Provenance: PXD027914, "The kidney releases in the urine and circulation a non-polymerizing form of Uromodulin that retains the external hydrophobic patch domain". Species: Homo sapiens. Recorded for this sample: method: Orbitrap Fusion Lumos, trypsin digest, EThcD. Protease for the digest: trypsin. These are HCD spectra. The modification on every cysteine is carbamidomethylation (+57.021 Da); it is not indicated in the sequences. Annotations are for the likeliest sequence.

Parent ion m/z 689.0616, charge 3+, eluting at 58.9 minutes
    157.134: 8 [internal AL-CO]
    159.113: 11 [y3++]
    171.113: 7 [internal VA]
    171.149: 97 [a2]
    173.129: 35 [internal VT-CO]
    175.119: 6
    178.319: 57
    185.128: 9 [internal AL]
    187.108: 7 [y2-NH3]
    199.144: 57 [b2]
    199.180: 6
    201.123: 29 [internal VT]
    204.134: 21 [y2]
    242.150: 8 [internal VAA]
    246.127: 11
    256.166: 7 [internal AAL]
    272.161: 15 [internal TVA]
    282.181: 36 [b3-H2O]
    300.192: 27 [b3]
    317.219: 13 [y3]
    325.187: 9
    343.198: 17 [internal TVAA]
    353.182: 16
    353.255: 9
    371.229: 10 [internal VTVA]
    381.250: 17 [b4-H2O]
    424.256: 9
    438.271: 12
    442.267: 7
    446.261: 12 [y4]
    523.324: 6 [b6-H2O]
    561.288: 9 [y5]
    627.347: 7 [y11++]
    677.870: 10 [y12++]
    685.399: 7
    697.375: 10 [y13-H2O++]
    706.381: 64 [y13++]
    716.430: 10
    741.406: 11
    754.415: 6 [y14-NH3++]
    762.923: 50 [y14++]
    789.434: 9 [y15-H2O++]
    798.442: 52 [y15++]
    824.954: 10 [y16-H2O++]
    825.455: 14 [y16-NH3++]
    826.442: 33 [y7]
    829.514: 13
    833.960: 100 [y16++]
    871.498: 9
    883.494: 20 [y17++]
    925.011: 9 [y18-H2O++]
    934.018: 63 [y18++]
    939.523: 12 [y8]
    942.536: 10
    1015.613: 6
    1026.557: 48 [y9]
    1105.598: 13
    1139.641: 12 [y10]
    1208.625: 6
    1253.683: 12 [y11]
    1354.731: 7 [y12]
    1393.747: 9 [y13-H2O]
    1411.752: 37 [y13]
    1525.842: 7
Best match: VVTVAALGTNISIHKDEIGK (0.99)
Mods: none
Calculated monoisotopic mass: 2064.1579 Da
Explained intensity: 82%
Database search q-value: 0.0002
From protein: IgGFc-binding protein (FCGBP, Q9Y6R7)
Protein's organism: Homo sapiens
Precursor neutral mass: 2064.163 Da
Order taken from the database: H14-K15, G19-K20